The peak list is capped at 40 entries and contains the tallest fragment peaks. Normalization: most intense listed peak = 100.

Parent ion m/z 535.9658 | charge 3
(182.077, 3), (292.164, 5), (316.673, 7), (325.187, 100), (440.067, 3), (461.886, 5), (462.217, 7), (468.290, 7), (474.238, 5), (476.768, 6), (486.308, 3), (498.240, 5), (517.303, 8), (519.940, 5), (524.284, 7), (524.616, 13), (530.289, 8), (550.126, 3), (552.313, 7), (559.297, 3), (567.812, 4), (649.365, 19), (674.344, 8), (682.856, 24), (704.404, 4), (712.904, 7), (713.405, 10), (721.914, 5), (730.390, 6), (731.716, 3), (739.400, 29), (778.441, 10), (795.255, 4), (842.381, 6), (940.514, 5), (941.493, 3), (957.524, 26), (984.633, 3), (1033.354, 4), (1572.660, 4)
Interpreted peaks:
- y4, 552.313
- y5, 649.365
- y5++, 325.187
- y10++, 567.812
- y12++, 682.856
- y13++, 739.400
- b9, 957.524
- b13++, 712.904
- y2-H2O, 292.164
- y5-NH3++, 316.673
- y10-NH3++, 559.297
- y12-NH3++, 674.344
- y13-H2O++, 730.390
- parent-NH3+++, 530.289
- int(PKNK), 468.290
- b13++ isotope, 713.405
First choice: KLTELGTVDPKNKY, 0.90
Elemental formula: C72H120N18O23
Calculated monoisotopic mass: 1604.8774 Da
Backbone bonds with an ion: 6 of 13
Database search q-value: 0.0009
Protein match: Ras GTPase-activating-like protein IQGAP1 (IQGAP1, P46940)
Residues: 1465-1478
Species: Homo sapiens
Observed mass: 1604.876 Da

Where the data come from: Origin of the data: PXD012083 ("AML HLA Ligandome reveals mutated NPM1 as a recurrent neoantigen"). Organism: Homo sapiens. Recorded for this sample: material: peripheral blood mononuclear cells; clinical group: acute myeloid leukemia; extract: HLA-bound peptides (immunoprecipitation). A protease was not used on the sample before the peptides were measured. Precursor fragmentation: CID.